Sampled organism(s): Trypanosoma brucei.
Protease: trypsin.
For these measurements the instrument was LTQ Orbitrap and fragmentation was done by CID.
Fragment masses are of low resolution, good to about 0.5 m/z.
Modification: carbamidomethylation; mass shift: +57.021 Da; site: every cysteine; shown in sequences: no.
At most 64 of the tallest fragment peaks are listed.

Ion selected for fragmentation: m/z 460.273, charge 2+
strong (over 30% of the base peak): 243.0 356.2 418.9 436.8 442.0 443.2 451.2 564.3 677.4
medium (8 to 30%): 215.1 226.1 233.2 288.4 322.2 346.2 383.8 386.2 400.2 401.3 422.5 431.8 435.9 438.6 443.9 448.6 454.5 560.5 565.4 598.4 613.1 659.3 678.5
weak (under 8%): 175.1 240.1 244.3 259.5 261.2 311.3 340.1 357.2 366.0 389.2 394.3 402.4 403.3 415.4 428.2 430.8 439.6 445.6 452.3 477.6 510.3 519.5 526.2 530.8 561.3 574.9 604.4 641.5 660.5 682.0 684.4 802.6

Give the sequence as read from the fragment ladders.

The precursor ion (m/z 460.273, charge 2+) has a neutral mass of 918.531 Da.

From a start of water plus a proton (19.018), the y ions read from the C-terminal end:
y1 175.1: +156.1 = R
y2 288.4: +113.3 = L/I
y3 401.3: +112.9 = L/I
y4 564.3: +163.0 = Y
y5 677.4: +113.1 = L/I
What is left from the last y ion to MH+: 242.1 = tentatively E + L/I, or K/Q + N, order unknown

In the b series, reading runs from the N-terminus and begins at a proton (1.007):
b2 243.0: +242.0 = tentatively E + L/I, or K/Q + N, order unknown
b3 356.2: +113.2 = L/I

These steps get as far as (242.0 Da)LYLLR, leaving the gaps open. Mass does not tell L from I, so L stands for either.

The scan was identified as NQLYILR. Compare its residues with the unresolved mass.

242.0: NQ, 242.102 by calculation
Whole peptide: calculated 918.529 Da, measured 918.531.

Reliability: 99%
Identified fragments:
175.1	y1+
215.1	a2+
226.1	b2-NH3+
243.0	b2+
288.4	y2+
356.2	b3+
357.2	b3+ isotope
401.3	y3+
402.4	y3+ isotope
451.2	prec-H2O++
564.3	y4+
565.4	y4+ isotope
677.4	y5+
678.5	y5+ isotope